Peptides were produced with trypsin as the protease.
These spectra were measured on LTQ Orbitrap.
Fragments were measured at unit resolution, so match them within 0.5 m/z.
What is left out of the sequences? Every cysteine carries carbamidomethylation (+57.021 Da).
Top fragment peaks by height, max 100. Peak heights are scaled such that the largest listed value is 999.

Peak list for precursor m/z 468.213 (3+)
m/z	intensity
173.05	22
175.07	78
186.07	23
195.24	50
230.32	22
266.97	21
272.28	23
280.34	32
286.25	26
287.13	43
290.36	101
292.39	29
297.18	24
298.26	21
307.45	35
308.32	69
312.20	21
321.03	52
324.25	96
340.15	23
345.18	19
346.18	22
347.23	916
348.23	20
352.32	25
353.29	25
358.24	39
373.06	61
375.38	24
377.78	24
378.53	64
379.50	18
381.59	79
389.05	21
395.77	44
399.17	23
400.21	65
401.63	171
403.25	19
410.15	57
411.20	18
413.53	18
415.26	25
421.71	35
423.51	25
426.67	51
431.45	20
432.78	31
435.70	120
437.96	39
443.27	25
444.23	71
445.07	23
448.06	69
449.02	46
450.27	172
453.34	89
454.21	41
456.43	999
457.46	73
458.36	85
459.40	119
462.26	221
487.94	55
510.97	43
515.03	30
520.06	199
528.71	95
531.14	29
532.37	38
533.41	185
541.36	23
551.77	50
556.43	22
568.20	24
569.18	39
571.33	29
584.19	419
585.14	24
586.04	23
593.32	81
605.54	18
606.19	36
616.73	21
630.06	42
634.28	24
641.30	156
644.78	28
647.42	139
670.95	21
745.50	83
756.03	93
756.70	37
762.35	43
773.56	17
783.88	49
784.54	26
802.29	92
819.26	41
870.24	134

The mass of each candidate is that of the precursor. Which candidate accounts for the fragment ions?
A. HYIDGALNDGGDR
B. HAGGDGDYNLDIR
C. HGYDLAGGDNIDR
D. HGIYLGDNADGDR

HGIYLGDNADGDR, choice D. Looking at matched b and y ions, we get 7 for A, 7 for B, 8 for C and 23 for D.

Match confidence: 99%
Identified fragments: 175.07 y1 | 347.23 y3 | 533.41 y5 | 647.42 y6 | 324.25 y6++ | 762.35 y7 | 819.26 y8 | 195.24 b2 | 308.32 b3 | 584.19 b5 | 641.30 b6 | 870.24 b8 | 435.70 b8++ | 528.71 b10++ | 802.29 y8-NH3 | 453.34 b4-H2O | 290.36 y2 or b3-H2O | 585.14 b5 iso1